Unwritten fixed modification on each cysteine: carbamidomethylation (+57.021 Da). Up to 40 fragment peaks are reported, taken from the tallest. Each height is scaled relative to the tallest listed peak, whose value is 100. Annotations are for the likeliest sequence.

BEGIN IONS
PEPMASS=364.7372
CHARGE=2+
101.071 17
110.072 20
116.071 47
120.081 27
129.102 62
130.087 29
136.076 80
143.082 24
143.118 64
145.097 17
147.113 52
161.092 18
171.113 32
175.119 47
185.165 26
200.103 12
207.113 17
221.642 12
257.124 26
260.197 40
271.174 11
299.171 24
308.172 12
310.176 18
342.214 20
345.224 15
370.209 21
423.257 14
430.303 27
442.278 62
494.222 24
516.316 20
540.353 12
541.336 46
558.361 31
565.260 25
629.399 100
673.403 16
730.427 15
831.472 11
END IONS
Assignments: 147.11 [y1 +K], 260.20 [y2 +I], 430.30 [y4 +GI], 558.36 [y5 +Q], 629.40 [y6 +A], 171.11 [b2 +VA], 299.17 [b3 +Q], 129.10 [y1-H2O], 130.09 [y1-NH3], 541.34 [y5-NH3], 143.12 [a2], 271.17 [a3], 257.12 [internal AQG], 370.21 [internal AQGI], 101.07 [immonium Q]
Peptide: VAQGIIK
P(correct): 98%
Bond coverage: 5 of 6; Residues whose order the peaks leave open: G4-I5

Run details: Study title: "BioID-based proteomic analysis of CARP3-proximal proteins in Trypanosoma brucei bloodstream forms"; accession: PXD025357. Sample source (organism): Trypanosoma brucei. Sample details: material: cells; time: bloodstream form. Proteins were subjected to digestion with trypsin. These spectra were measured on Q Exactive. The peak lists were processed by MaxQuant, which moves fragments of known charge to their 1+ m/z.